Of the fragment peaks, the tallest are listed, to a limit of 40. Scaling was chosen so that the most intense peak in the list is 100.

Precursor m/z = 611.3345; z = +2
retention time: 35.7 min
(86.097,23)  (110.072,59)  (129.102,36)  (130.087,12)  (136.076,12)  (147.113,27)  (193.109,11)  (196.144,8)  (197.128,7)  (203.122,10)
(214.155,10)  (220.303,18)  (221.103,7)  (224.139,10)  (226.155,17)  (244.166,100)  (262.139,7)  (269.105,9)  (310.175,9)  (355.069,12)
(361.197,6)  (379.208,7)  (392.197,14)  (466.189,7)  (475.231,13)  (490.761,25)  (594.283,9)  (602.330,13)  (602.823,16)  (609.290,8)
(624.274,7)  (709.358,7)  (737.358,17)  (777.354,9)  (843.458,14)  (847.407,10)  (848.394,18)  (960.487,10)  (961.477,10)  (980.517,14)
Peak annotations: 86.10 is imm. L/I, 110.07 is imm. H, 129.10 is y1-H2O, 130.09 is y1-NH3, 147.11 is y1, 214.16 is a2, 224.14 is b2-H2O, 226.16 is y2-H2O, 244.17 is y2, 361.20 is b3-H2O, 379.21 is b3, 490.76 is y10++, 602.33 is p-H2O++, 602.82 is p-NH3++, 709.36 is a7, 737.36 is b7, 777.35 is b8-NH3, 843.46 is y9, 847.41 is b9-H2O, 848.39 is b9-NH3, 960.49 is b10-H2O, 961.48 is b10-NH3, 980.52 is y10
Putative peptide: QLHGDSVGALPK
Certainty: 0.90
Modified residues: none
Chemical formula: C53H88N16O17
Theoretical neutral mass: 1220.6513 Da
Matched intensity: 74%
Bond coverage: 5 of 11
Stretches of unproven order: Q1-L2, G4-V7, G8-L10

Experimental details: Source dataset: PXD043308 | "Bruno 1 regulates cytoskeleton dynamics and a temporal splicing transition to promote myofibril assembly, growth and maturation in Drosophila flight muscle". This one is from Drosophila melanogaster. Conditions of this sample: material: flight muscle. The digestion used trypsin. Instrument: Q Exactive HF; fragmentation: HCD.